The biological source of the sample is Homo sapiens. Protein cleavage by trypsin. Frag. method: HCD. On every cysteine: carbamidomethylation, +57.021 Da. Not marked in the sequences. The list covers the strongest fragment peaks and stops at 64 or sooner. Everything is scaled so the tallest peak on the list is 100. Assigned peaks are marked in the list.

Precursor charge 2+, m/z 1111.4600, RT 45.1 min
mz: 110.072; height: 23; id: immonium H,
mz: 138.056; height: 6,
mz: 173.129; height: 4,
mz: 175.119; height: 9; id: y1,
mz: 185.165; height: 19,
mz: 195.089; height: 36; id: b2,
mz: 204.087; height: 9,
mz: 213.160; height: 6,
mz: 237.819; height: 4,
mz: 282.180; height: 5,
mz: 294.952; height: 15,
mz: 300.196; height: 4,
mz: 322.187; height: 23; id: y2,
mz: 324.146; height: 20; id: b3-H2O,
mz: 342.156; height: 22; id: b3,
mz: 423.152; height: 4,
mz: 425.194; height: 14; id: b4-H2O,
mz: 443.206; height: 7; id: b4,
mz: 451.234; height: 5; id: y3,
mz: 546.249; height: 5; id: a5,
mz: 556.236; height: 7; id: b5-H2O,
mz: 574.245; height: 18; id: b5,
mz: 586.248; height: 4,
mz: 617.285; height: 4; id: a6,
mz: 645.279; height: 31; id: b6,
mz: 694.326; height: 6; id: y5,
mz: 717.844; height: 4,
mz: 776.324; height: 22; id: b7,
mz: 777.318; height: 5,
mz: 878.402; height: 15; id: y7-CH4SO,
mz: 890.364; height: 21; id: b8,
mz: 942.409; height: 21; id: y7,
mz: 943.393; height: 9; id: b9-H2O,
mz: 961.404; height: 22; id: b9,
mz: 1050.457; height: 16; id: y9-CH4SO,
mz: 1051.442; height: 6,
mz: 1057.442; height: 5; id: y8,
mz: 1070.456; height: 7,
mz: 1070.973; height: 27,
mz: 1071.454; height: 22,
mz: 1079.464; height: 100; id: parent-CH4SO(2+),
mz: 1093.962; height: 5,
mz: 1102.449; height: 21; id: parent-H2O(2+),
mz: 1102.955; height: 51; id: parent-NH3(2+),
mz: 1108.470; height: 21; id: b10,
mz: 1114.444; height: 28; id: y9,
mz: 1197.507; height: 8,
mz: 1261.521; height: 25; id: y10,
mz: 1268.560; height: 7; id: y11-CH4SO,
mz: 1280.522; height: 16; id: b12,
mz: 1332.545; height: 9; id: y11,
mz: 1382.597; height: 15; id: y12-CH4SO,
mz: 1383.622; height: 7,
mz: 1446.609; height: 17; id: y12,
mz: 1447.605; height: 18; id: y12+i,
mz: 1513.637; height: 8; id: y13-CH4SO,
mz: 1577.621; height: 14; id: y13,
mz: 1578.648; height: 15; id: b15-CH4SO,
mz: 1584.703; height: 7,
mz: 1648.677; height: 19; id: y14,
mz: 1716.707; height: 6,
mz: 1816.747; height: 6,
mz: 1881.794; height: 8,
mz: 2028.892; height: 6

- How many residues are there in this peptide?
  The peptide has 19 residues.

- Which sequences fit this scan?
  #1 HGFTMAMNAFGDM[Oxidation]TNEEFR: 99%

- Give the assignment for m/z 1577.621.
  What appears at m/z 1577.621 is y13, namely the last 13 residues (MNAFGDMTNEEFR), charge 1+.

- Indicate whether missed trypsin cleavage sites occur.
  None.